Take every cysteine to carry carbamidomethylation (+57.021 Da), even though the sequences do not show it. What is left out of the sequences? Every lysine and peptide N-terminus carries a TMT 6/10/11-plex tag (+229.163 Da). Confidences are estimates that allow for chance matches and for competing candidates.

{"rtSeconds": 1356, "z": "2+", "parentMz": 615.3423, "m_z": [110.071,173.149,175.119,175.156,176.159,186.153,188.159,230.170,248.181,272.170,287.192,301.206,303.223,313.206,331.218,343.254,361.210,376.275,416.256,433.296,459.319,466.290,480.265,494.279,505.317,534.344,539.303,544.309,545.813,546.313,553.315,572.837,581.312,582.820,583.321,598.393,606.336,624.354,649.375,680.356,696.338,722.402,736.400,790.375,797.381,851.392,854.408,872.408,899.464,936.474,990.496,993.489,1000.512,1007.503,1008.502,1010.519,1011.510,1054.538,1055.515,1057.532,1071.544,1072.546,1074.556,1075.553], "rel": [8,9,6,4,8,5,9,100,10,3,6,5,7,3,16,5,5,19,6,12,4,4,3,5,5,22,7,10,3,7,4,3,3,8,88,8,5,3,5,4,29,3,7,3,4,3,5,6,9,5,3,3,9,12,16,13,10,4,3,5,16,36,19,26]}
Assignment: TYSDTGK
Certainty: high
Could also be: none in contention
Mods: only the fixed ones
Formula: C48[13C]8H90N10[15N]2O18
Monoisotopic mass: 1228.6705 Da
Intensity explained: 37%
Backbone bonds with an ion: 6 of 6
Observed mass: 1228.670 Da
Cleavage: one end was not made by the enzyme
Stretches of unproven order: none
Peak assignments: 230.17 intact tag, 303.22 a1, 331.22 b1, 376.28 y1, 433.30 y2, 466.29 a2, 494.28 b2, 534.34 y3, 553.32 a3, 581.31 b3, 606.34 p-18^2+, 649.38 y4, 696.34 b4, 736.40 y5, 797.38 b5, 854.41 b6, 899.46 y6

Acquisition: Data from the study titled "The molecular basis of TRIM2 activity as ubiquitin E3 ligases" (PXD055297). Species listed for the study: Homo sapiens and Mus musculus. Sample details: method: TMT isobaric labelling, high pH reversed-phase fractionation, nanoLC-MS/MS DDA; fraction: fraction 10. Enzymatic digestion was performed using trypsin. Spectra were acquired by HCD fragmentation.